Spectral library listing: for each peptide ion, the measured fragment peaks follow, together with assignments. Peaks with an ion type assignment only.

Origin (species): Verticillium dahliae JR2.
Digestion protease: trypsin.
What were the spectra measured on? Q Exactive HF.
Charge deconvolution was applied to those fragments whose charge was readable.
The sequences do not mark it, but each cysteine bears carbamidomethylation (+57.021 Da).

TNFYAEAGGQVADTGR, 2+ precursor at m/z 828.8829
120.0811 18 immonium F
129.0660 6 int. AG
136.0761 17 immonium Y
175.1195 7 y1
188.1031 5 a2
198.0880 4 b2-H2O
201.0872 5 int. AE
207.1135 4 int. YA-CO
216.0981 100 b2
232.1406 6 y2
234.1230 4 int. NF-CO
235.1073 7 int. YA
262.1188 4 int. NF
283.1444 16 int. FY-CO
311.1376 9 int. FY
333.1880 60 y3
345.1564 5 b3-H2O
346.1408 5 b3-NH3
363.1668 50 b3
382.1758 4 int. FYA
425.1795 4 int. NFY
448.2163 12 y4
519.2543 13 y5
618.3229 9 y6
803.3997 18 y8
860.4212 66 y9
931.4602 57 y10
1042.4893 7 y11-H2O
1060.5006 46 y11
1131.5372 55 y12
1294.6028 13 y13
ID confidence: 0.99